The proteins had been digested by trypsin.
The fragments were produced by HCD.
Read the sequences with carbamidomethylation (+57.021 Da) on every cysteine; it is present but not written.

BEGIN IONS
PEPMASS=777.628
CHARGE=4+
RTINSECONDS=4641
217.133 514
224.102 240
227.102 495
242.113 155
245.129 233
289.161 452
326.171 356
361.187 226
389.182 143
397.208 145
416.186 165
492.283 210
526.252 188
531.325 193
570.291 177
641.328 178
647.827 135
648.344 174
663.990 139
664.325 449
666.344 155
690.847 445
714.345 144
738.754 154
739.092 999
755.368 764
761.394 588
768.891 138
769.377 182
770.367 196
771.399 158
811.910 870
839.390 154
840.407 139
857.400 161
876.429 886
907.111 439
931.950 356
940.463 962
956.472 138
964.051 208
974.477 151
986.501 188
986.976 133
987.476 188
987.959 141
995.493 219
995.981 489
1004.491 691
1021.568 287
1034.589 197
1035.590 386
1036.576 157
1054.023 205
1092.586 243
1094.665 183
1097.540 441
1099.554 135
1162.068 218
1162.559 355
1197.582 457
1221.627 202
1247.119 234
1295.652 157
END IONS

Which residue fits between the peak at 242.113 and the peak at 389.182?
Difference 147.069, in line with phenylalanine (F) (residue mass 147.068).

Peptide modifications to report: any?
No, there is none to report.

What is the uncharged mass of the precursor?
A neutral mass of 3106.483 Da follows from (m/z − 1.00728) × 4.

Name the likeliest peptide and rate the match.
GSPFPEVAESVQQELESYRAQEDEVKR
Probability correct: 99%

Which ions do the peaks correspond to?
y15++ (940.463), y14++ (876.429), y13++ (811.910), y12++ (755.368), y16++ (1004.491), int. PF-CO (217.133), int. PE (227.102), y16-NH3++ (995.981), y20++ (1197.582), y11++ (690.847), y18++ (1097.540), y23+++ (907.111), int. PEV (326.171), y15-NH3++ (931.950), b3-H2O+ (224.102), y21++ (1247.119), int. PF (245.129), a4+ (361.187), y16-H2O++ (995.493), y19++ (1162.068), y17++ (1054.023), y4+ (531.325), int. PEVAE (526.252), int. PFPEVA (641.328), int. PFPEV (570.291), b3+ (242.113), int. PEVA (397.208), b7+ (714.345), b4+ (389.182), y8-H2O+ (956.472)